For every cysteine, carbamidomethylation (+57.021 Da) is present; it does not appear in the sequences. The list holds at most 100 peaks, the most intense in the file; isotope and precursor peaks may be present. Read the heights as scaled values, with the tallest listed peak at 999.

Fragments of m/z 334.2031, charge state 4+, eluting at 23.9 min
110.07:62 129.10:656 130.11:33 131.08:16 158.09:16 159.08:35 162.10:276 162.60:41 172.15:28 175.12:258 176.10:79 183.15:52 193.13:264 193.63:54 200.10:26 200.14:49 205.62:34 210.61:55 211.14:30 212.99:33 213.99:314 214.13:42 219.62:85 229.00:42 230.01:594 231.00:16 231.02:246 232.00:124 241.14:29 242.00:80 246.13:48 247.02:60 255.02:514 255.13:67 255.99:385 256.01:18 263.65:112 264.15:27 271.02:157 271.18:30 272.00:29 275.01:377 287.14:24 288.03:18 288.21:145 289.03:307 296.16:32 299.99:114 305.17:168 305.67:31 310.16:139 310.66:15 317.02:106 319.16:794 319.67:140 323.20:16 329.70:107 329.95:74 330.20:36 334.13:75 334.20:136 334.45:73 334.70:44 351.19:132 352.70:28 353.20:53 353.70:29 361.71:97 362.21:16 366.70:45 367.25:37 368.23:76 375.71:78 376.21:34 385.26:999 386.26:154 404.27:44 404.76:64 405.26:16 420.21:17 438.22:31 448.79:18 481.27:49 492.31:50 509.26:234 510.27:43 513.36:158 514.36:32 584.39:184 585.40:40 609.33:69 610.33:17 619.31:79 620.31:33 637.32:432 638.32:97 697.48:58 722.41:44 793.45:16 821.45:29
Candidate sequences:
#1 RGHSAQIAKPIR (secure)
Modified residues: none; Share of listed intensity explained: 54%; Protein: Kinesin-1 heavy chain (KIF5B, P33176); Residues: 914-925; Taxon: Homo sapiens
What each peak is: 385.26 y3, 319.16 b6^2, 637.32 b6, 193.13 y3^2, 175.12 y1, 509.26 b5, 584.39 y5, 513.36 y4, 386.26 y3 iso1, 288.21 y2, 319.67 b6^2 iso1, 310.16 b6-18^2, 334.20 parent^4, 351.19 b3, 329.70 parent-18^4, 638.32 b6 iso1, 219.62 b4^2, 619.31 b6-18, 176.10 b3^2, 375.71 b7^2, 368.23 y3-17, 329.95 parent-17^4, 334.45 parent^4 iso1, 609.33 a6, 255.13 b5^2, 404.76 y7-17^2, 110.07 Imm-H, 697.48 y6, 210.61 b4-18^2, 193.63 y3^2 iso1, 183.15 internal PI-28, 492.31 y9^2, 481.27 a5, 200.14 internal AK, 246.13 b5-18^2, 366.70 b7-18^2, 334.70 parent^4 iso2, 510.27 b5 iso1, 214.13 b2, 585.40 y5 iso1, 367.25 y3-18, 330.20 parent-17^4 iso1, 159.08 internal SA, 376.21 b7^2 iso1, 620.31 b6-18 iso1, 514.36 y4 iso1, 438.22 b4, 271.18 y2-17, 211.14 internal PI, 821.45 b8, 200.10 internal AQ, 287.14 internal SAQ, 448.79 y8^2, 420.21 b4-18, 610.33 a6 iso1, 158.09 y1-17, 793.45 a8, 323.20 a3, 405.26 y7-17^2 iso1, 131.08 internal SA-28, 310.66 b6-18^2 iso1

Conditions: This one is from Homo sapiens. Enzyme used for proteolysis: trypsin. Precursors were fragmented using HCD.